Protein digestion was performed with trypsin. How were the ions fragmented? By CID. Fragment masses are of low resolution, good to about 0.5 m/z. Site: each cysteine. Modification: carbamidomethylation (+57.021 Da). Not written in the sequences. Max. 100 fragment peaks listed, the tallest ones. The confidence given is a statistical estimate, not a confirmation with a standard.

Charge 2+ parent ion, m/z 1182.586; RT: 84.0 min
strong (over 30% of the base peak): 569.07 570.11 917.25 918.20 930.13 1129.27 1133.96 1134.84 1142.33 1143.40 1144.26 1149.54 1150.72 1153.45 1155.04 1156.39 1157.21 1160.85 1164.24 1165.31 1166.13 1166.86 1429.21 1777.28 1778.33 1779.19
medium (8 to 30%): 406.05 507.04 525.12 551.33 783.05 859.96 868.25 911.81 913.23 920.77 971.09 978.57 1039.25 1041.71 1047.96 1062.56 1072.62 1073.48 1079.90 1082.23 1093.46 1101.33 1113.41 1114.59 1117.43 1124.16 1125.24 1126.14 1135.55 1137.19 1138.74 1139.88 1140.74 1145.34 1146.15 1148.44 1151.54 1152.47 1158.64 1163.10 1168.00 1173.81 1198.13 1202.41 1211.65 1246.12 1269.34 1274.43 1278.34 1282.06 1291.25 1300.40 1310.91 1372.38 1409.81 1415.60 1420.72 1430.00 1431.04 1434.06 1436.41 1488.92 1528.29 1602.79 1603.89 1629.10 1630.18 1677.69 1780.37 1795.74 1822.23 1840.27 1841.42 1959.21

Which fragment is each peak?
569.07 is y5, 570.11 is y5 isotope, 406.05 is y4 or b4-H2O, 920.77 is y16++, 1173.81 is prec-H2O++, 525.12 is b5, 1795.74 is b16, 971.09 is y17++, 551.33 is y5-H2O

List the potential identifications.
(-17.03)-QPQSTPLTVEEQIM(+15.99)TIYTGTK (prob. 99%)

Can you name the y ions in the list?
y5, y16 and y17.

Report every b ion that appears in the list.
b5 and b16.

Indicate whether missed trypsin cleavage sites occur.
It has none.